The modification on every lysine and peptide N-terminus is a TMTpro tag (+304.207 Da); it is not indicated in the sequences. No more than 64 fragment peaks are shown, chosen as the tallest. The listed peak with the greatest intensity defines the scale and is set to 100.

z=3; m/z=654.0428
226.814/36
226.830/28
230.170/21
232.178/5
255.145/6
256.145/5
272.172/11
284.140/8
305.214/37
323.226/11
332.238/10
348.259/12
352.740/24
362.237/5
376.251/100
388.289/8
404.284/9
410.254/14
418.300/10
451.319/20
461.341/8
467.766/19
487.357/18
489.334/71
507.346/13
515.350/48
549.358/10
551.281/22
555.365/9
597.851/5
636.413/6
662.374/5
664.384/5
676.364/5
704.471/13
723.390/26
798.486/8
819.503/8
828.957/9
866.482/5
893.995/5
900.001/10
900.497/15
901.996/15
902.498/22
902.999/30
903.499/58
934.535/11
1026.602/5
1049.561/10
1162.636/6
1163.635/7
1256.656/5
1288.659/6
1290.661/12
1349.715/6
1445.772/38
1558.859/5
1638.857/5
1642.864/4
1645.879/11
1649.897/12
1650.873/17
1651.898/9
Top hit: PLPWIDDDKPR (99%)
Modified residues: only the fixed ones | Chemical formula: C78[13C]14H144N18[15N]4O24 | Theoretical neutral mass: 1959.1075 Da | Share of listed intensity explained: 32% | Backbone bonds with an ion: 8 of 10 | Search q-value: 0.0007 | Residues whose order the peaks leave open: P3-W4, P10-R11
Peak identities: 255.145 -> y2-NH3 | 272.172 -> y2 | 305.214 -> cleaved tag | 352.740 -> y3^2 | 410.254 -> y4^2 | 467.766 -> y5^2 | 487.357 -> a2 | 515.350 -> b2 | 704.471 -> y3 | 723.390 -> y9^2 | 798.486 -> b4 | 819.503 -> y4 | 934.535 -> y5 | 1026.602 -> b6 | 1049.561 -> y6 | 1162.636 -> y7 | 1163.635 -> y7 M+1 | 1256.656 -> b8 | 1445.772 -> y9 | 1558.859 -> y10

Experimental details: Protein digestion was performed with trypsin. The mass spectrometer was Orbitrap Fusion Lumos.